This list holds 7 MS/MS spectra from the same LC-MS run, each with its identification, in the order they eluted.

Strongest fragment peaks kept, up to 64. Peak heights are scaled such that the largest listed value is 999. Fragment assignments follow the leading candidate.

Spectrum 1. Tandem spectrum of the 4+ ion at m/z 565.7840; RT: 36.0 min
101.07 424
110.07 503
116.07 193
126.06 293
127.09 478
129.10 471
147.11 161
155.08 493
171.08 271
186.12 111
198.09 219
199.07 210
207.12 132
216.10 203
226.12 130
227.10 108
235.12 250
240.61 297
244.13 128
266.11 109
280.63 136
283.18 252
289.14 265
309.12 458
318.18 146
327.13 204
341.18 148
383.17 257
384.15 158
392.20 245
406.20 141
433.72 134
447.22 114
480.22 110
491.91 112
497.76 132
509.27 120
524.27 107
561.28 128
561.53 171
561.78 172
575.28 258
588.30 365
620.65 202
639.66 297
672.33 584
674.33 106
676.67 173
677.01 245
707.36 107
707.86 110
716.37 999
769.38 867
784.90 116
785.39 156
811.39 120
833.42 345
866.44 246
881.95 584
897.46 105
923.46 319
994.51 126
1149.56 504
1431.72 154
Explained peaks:
* 147.11 = y1 +K
* 318.18 = y3 +GN
* 447.22 = y4 +E
* 575.28 = y5 +Q
* 672.33 = y6 +P
* 769.38 = y7 +P
* 866.44 = y8 +P
* 433.72 = y8^2
* 923.46 = y9 +G
* 1149.56 = y11 +PE
* 1431.72 = y14 +PGK
* 716.37 = y14^2
* 784.90 = y15^2 +H
* 833.42 = y16^2 +P
* 881.95 = y17^2 +P
* 588.30 = y17^3
* 620.65 = y18^3 +P
* 639.66 = y19^3 +G
* 216.10 = b2 +QS
* 129.10 = y1-H2O
* 244.13 = y2-NH3
* 707.36 = y14-H2O^2
* 707.86 = y14-NH3^2
* 198.09 = b2-H2O
* 199.07 = b2-NH3
* 327.13 = b3-NH3
* 383.17 = b4-H2O
* 384.15 = b4-NH3
* 480.22 = b5-H2O
* 674.33 = b7-H2O
* 811.39 = b8-H2O
* 406.20 = b8-H2O^2
* 101.07 = a1
* 561.28 = prec-H2O^4
* 561.53 = prec-NH3^4
* 127.09 = internal-GP-CO
* 155.08 = internal-GP
* 186.12 = internal-GK
* 207.12 = internal-PH-CO
* 226.12 = internal-PQ
* 227.10 = internal-PE
* 235.12 = internal-PH
* 283.18 = internal-PGK
* 509.27 = internal-PGKPE
* 110.07 = Imm-H
* 561.78 = prec-NH3^4+i
* 785.39 = y15^2+i
Candidates, best first: {"QSQGPPPHPGKPEGPPPQEGNK": "very strong, 99%"}
Molecular formula: C98H150N30O32 | Precursor mass error: +1.6 ppm

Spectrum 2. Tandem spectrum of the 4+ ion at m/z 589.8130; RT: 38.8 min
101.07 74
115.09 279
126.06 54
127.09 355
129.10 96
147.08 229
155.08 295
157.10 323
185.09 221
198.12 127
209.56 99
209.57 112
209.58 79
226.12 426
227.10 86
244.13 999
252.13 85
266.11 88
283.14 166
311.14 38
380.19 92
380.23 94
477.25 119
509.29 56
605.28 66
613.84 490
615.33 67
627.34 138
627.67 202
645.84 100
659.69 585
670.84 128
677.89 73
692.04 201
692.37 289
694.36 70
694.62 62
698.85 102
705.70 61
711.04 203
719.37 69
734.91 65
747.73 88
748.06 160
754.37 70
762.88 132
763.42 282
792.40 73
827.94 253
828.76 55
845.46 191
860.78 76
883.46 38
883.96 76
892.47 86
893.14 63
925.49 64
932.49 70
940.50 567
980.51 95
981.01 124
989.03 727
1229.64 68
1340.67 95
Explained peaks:
* 147.08 = y1 +Q
* 244.13 = y2 +P
* 845.46 = y8
* 613.84 = y11^2 +PQR
* 677.89 = y12^2 +K
* 734.91 = y13^2 +N
* 763.42 = y14^2 +G
* 509.29 = y14^3
* 827.94 = y15^2 +E
* 940.50 = y17^2 +PQ
* 627.34 = y17^3
* 989.03 = y18^2 +P
* 659.69 = y18^3
* 692.04 = y19^3 +P
* 711.04 = y20^3 +G
* 226.12 = b2 +PQ
* 283.14 = b3 +G
* 380.19 = b4 +P
* 477.25 = b5 +P
* 227.10 = y2-NH3
* 883.46 = y16-NH3^2
* 980.51 = y18-NH3^2
* 266.11 = b3-NH3
* 198.12 = a2
* 127.09 = internal-GP-CO
* 155.08 = internal-GP
* 252.13 = internal-GPP
* 101.07 = Imm-Q
* 627.67 = y17^3+i
* 692.37 = y19^3+i
* 883.96 = y16-NH3^2+i
* 981.01 = y18-NH3^2+i
Candidates, best first: {"PQGPPPQEGNKPQRPPPPGRPQ": "very strong, 99%"}
Molecular formula: C103H162N34O30 | Precursor mass error: +1.4 ppm

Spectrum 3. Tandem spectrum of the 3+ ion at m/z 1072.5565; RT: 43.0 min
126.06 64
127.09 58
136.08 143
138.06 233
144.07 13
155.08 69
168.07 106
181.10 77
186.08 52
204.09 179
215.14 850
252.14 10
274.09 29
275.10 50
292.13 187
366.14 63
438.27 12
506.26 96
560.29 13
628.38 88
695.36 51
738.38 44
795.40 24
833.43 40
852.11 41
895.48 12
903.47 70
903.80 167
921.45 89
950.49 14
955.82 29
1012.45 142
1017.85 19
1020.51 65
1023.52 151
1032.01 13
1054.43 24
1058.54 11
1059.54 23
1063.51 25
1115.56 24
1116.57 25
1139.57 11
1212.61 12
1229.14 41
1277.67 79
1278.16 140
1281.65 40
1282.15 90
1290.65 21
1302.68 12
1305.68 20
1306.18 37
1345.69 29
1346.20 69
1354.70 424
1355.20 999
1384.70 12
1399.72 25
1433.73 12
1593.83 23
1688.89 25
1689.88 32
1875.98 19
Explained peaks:
* 738.38 = y7
* 795.40 = y8 +G
* 1020.51 = y10 +PQ
* 1302.68 = y13 +PGK
* 1399.72 = y14 +P
* 1593.83 = y16 +PP
* 1875.98 = y19 +PQG
* 1116.57 = y23^2
* 1229.14 = y25^2 +PQ
* 1277.67 = y26^2 +P
* 1354.70 = y28^2 +GP
* 155.08 = b2 +PG
* 1212.61 = b13
* 1345.69 = y28-H2O^2
* 1346.20 = y28-NH3^2
* 127.09 = a2
* 252.14 = internal-GPP
* 1278.16 = y26^2+i
* 1355.20 = y28^2+i
Candidates, best first: {"PGKPQGPPPQGGNKPQGPPPPGKPQGPPPQGDK": "strong, 90%"}
Molecular formula: C143H223N43O42 | Precursor mass error: -4.9 ppm

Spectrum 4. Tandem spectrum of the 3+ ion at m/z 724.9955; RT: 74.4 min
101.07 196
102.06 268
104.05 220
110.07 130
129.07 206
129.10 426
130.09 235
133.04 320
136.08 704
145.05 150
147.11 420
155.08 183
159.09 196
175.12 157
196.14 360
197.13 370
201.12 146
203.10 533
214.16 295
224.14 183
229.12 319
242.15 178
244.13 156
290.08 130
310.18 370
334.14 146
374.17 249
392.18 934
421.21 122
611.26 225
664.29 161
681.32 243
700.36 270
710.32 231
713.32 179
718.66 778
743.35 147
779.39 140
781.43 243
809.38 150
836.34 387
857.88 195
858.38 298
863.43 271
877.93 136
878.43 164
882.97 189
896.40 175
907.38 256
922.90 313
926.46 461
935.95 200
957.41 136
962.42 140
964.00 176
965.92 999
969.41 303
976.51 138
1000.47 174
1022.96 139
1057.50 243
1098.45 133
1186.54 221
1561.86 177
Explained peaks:
* 147.11 = y1 +K
* 310.18 = y2 +Y
* 681.32 = y5 +NQE
* 809.38 = y6 +Q
* 969.41 = y7 +C(cam)
* 1098.45 = y8 +E
* 857.88 = y13^2
* 965.92 = y15^2 +SE
* 242.15 = b2 +QL
* 129.10 = y1-H2O
* 130.09 = y1-NH3
* 421.21 = y3-H2O
* 664.29 = y5-NH3
* 957.41 = y15-NH3^2
* 224.14 = b2-H2O
* 926.46 = b8-NH3
* 1057.50 = b9-NH3
* 1186.54 = b10-NH3
* 858.38 = b14-H2O^2
* 922.90 = b15-H2O^2
* 101.07 = a1
* 214.16 = a2
* 718.66 = prec-H2O^3
* 201.12 = internal-LS
* 290.08 = internal-EC(cam)
* 102.06 = Imm-E
* 104.05 = Imm-M
* 133.04 = Imm-C(cam)
* 136.08 = Imm-Y
Candidates, best first: {"QLSELRSEMEC(cam)QNQEYK with an M+1 precursor": "strong, 90%"}
Molecular formula: C88H142N26O34S2

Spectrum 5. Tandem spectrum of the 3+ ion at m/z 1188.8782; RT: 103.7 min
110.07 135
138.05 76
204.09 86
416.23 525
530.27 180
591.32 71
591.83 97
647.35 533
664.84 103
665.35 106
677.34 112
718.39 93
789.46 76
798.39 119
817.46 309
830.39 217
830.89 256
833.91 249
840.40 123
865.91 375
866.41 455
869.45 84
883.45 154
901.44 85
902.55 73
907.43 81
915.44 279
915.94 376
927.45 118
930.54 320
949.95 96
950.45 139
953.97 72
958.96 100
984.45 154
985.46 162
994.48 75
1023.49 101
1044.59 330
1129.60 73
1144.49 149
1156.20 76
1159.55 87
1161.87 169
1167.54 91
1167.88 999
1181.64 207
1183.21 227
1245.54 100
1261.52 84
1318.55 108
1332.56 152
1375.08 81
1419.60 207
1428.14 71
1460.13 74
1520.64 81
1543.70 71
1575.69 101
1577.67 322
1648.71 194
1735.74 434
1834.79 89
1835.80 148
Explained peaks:
* 416.23 = y4
* 530.27 = y5 +N
* 677.34 = y6 +F
* 840.40 = y7 +Y
* 984.45 = y9 +GS
* 1144.49 = y10 +C(cam)
* 1245.54 = y11 +T
* 1332.56 = y12 +S
* 1419.60 = y13 +S
* 1520.64 = y14 +T
* 1577.67 = y15 +G
* 1648.71 = y16 +A
* 1735.74 = y17 +S
* 1834.79 = y18 +V
* 647.35 = b5
* 718.39 = b6 +A
* 817.46 = b7 +V
* 930.54 = b8 +I
* 1044.59 = b9 +N
* 1181.64 = b10 +H
* 591.32 = b10^2
* 664.84 = b11^2 +M(ox)
* 830.39 = b14^2 +C(cam)GN
* 865.91 = b15^2 +A
* 915.44 = b16^2 +V
* 958.96 = b17^2 +S
* 994.48 = b18^2 +A
* 949.95 = b17-H2O^2
* 950.45 = b17-NH3^2
* 985.46 = b18-H2O^2
* 789.46 = a7
* 902.55 = a8
* 1167.54 = prec-CH4SO^3
* 1183.21 = prec-NH3^3
* 110.07 = Imm-H
* 591.83 = b10^2+i
* 665.35 = b11^2+i
* 830.89 = b14^2+i
* 866.41 = b15^2+i
* 915.94 = b16^2+i
* 1835.80 = y18+i
Candidates, best first: {"RIYVDAVINHM(ox)C(cam)GNAVSAGTSSTC(cam)GSYFNPGSR": "very strong, 99%"}
Molecular formula: C148H230N46O51S3 | Precursor mass error: +4.1 ppm

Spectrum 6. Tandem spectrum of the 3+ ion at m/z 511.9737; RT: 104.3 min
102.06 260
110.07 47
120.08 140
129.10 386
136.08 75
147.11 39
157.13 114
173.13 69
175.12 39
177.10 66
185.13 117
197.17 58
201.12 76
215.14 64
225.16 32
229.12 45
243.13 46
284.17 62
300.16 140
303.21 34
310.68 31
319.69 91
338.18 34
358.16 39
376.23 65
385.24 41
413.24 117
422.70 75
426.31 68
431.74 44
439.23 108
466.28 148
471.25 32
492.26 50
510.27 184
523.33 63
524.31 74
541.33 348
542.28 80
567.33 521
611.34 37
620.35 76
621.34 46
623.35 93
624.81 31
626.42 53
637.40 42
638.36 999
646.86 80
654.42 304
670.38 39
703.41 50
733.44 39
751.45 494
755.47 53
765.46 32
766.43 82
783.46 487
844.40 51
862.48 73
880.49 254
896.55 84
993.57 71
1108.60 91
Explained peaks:
* 147.11 = y1 +K
* 303.21 = y2 +R
* 466.28 = y3 +Y
* 567.33 = y4 +T
* 284.17 = y4^2
* 638.36 = y5 +A
* 319.69 = y5^2
* 751.45 = y6 +I
* 376.23 = y6^2
* 880.49 = y7 +E
* 993.57 = y8 +I
* 1108.60 = y9 +D
* 611.34 = y10^2 +L
* 646.86 = y11^2 +A
* 703.41 = y12^2 +L
* 426.31 = b4
* 541.33 = b5 +D
* 654.42 = b6 +I
* 783.46 = b7 +E
* 896.55 = b8 +I
* 129.10 = y1-H2O
* 620.35 = y5-H2O
* 621.34 = y5-NH3
* 310.68 = y5-H2O^2
* 733.44 = y6-H2O
* 862.48 = y7-H2O
* 431.74 = y7-H2O^2
* 225.16 = b2-NH3
* 523.33 = b5-H2O
* 524.31 = b5-NH3
* 637.40 = b6-NH3
* 765.46 = b7-H2O
* 766.43 = b7-NH3
* 626.42 = a6
* 755.47 = a7
* 157.13 = internal-LA-CO
* 185.13 = internal-LA
* 201.12 = internal-LD-CO
* 215.14 = internal-IE-CO
* 229.12 = internal-LD
* 243.13 = internal-IE
* 300.16 = internal-ALD
* 358.16 = internal-DIE
* 413.24 = internal-LALD
* 471.25 = internal-LDIE
* 492.26 = internal-ATYR
* 102.06 = Imm-E
* 136.08 = Imm-Y
Candidates, best first: {"KLALDIEIATYRK": "very strong, 99%"}
Molecular formula: C70H120N18O20 | Precursor mass error: +4.3 ppm

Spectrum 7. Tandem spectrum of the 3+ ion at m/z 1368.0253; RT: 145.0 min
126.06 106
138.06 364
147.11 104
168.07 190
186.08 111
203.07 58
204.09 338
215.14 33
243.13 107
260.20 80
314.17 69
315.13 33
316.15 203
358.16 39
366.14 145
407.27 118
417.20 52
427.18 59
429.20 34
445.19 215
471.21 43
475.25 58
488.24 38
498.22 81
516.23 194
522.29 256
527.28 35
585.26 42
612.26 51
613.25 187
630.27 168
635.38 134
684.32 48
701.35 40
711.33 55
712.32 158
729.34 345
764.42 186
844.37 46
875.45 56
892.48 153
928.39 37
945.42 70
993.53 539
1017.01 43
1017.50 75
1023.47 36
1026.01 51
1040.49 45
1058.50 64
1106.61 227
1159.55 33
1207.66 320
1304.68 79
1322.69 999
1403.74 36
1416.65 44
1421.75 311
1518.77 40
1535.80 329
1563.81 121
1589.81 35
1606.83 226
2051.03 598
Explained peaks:
* 147.11 = y1 +K
* 260.20 = y2 +L
* 407.27 = y3 +F
* 522.29 = y4 +D
* 635.38 = y5 +I
* 764.42 = y6 +E
* 892.48 = y7 +Q
* 993.53 = y8 +T
* 1106.61 = y9 +L
* 1207.66 = y10 +T
* 1322.69 = y11 +D
* 1421.75 = y12 +V
* 1535.80 = y13 +N
* 1606.83 = y14 +A
* 2051.03 = b18
* 1026.01 = b18^2
* 875.45 = y7-NH3
* 1304.68 = y11-H2O
* 1403.74 = y12-H2O
* 1518.77 = y13-NH3
* 1589.81 = y14-NH3
* 1017.01 = b18-H2O^2
* 1017.50 = b18-NH3^2
* 203.07 = internal-SD
* 215.14 = internal-TL
* 243.13 = internal-LE
* 314.17 = internal-LEA
* 315.13 = internal-EAN
* 316.15 = internal-SDL
* 358.16 = internal-DLE
* 429.20 = internal-DLEA
* 445.19 = internal-SDLE
Candidates, best first: {"ENEFVALKKDVDAAFMNKSDLEANVDTLTQEIDFLK with an M+1 precursor": "strong, 85%"}
Molecular formula: C181H286N44O62S

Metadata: The sample was taken from Homo sapiens. Fragmentation by HCD.